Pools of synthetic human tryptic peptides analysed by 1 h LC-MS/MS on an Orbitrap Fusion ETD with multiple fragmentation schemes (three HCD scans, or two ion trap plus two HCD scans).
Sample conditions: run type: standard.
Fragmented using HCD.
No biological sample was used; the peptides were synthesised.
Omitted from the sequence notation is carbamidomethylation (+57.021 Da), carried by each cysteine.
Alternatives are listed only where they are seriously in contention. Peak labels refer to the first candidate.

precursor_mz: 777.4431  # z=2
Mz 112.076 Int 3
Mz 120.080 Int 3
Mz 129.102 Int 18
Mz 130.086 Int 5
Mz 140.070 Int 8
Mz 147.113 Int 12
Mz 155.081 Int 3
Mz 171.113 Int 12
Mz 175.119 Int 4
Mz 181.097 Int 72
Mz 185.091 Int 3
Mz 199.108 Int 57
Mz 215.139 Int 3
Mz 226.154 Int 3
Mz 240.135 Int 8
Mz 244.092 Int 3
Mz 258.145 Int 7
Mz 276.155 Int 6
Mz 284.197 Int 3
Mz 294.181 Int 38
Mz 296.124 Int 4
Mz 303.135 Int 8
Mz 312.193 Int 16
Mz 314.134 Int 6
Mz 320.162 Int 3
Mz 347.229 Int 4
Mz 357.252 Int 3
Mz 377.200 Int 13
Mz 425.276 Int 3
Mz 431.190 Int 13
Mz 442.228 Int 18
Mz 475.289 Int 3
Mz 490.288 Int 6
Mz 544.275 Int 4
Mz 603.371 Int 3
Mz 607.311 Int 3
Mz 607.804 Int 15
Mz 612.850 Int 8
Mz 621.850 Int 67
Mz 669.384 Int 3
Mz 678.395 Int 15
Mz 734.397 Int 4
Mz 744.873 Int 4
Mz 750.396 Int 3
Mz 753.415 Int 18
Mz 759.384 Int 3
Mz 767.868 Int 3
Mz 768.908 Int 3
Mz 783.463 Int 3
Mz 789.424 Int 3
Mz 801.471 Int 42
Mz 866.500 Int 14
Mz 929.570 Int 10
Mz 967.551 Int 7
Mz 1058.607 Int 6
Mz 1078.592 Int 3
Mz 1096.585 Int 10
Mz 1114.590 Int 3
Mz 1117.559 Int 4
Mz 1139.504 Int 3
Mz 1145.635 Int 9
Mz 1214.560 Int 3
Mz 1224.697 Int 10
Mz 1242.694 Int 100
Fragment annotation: 147.11 [y1 +K]; 276.16 [y2 +E]; 377.20 [y3 +T]; 490.29 [y4 +L]; 603.37 [y5 +I]; 801.47 [y7 +PT]; 929.57 [y8 +K]; 1058.61 [y9 +E]; 1145.64 [y10 +S]; 1242.69 [y11 +P]; 621.85 [y11++]; 678.40 [y12++ +I]; 199.11 [b2 +PT]; 312.19 [b3 +I]; 753.42 [b7]; 129.10 [y1-H2O]; 130.09 [y1-NH3]; 258.15 [y2-H2O]; 783.46 [y7-H2O]; 612.85 [y11-H2O++]; 669.38 [y12-H2O++]; 181.10 [b2-H2O]; 294.18 [b3-H2O]; 607.31 [b6-H2O]; 171.11 [a2]; 284.20 [a3]; 185.09 [internal PS]; 215.14 [internal TI]; 226.15 [internal KP]; 296.12 [internal PSE-H2O]; 314.13 [internal PSE]; 425.28 [internal PTIL]; 442.23 [internal PSEK]
Peptide call: PTIPSEKPTILTEK
Assignment confidence: 0.99
Modifications: none
Formula: C70H120N16O23
Monoisotopic mass: 1552.8712 Da
Error: +0.3 ppm